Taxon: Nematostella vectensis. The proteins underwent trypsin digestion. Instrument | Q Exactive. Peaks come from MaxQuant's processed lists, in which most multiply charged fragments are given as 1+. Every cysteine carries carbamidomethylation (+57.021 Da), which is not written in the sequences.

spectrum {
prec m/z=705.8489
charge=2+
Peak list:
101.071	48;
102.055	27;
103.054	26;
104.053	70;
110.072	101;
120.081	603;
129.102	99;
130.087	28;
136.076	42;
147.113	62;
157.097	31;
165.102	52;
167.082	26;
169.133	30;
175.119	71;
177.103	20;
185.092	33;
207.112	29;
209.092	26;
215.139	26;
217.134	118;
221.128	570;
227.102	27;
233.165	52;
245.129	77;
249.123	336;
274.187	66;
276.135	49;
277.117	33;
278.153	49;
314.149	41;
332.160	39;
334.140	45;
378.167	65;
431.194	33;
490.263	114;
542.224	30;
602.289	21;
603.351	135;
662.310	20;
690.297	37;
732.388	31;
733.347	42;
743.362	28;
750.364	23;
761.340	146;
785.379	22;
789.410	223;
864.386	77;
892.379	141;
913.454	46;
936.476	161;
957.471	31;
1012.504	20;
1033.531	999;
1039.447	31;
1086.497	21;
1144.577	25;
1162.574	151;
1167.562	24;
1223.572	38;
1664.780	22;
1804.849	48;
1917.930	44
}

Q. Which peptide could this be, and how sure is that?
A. TFEPFGEISEVR (very strong)

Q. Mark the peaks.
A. 102.06 -> E immonium, 120.08 -> F immonium, 175.12 -> y1, 209.09 -> internal EP-H2O, 217.13 -> internal PF-CO, 221.13 -> a2, 227.10 -> internal EP, 245.13 -> internal PF, 249.12 -> b2, 274.19 -> y2, 277.12 -> internal FE, 334.14 -> internal FGE, 378.17 -> b3, 431.19 -> internal EPFG, 490.26 -> y4, 603.35 -> y5, 732.39 -> y6, 789.41 -> y7, 936.48 -> y8, 1033.53 -> y9, 1162.57 -> y10

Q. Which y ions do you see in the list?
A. y1, y2, y4, y5, y6, y7, y8, y9 and y10.

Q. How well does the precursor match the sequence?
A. m/z calculated: 705.8486. Resulting error: +0.4 ppm.

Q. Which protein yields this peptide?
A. RRM domain-containing protein (NEMVEDRAFT_v1g133070, A7SUY1), residues 106 to 117.

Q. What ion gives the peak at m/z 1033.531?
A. The identity of the m/z 1033.531 peak is y9: the last 9 residues (PFGEISEVR), charge 1+.